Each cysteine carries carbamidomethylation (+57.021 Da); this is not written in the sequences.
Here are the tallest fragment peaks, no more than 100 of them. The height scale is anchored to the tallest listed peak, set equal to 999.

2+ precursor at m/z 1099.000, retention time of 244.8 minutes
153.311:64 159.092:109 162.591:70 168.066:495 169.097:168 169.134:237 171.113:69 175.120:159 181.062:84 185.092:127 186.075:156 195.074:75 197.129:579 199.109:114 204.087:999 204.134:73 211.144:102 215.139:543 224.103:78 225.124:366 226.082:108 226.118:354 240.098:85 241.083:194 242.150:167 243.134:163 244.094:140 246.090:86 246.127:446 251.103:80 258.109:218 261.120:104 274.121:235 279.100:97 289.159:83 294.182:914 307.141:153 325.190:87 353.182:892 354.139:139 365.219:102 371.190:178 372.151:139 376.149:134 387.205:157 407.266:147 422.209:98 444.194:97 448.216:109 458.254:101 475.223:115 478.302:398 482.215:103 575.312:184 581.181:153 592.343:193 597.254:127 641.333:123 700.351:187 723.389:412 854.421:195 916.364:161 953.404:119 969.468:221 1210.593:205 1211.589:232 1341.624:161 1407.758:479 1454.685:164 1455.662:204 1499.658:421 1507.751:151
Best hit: ELQENQDEIEN(+0.98)MMNAIFK, 0.65 / ELQENQDEIENMMNAIFK picked at isotope +1, 0.20 / ELQEN(+0.98)QDEIENMMNAIFK, 0.10
From protein: Cohesin subunit SA-2 (STAG2, Q8N3U4)
Protein positions: 273-290
Organism: Homo sapiens
Explained peaks, taking the likeliest candidate:
ion	m/z
y2	294.182
y3	407.266
y4	478.302
y5	592.343
y6	723.389
y7	854.421
y8	969.468
y10	1211.589
y12	1455.662
b2	243.134
b3	371.190
y5-NH3	575.312
b2-H2O	225.124
b3-H2O	353.182
b4-H2O	482.215
b5-NH3	597.254
a2	215.139
QEN-H2O internal	354.139
QEN internal	372.151

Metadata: The sample material stems from Homo sapiens. Experimental condition: material: colon mucosa biopsy (sigmoid); clinical group: ulcerative colitis (non-inflamed tissue); method: nanoLC C18, Q Exactive Plus, positive DDA, label-free. Protease for the digest: trypsin. Fragmentation used: HCD.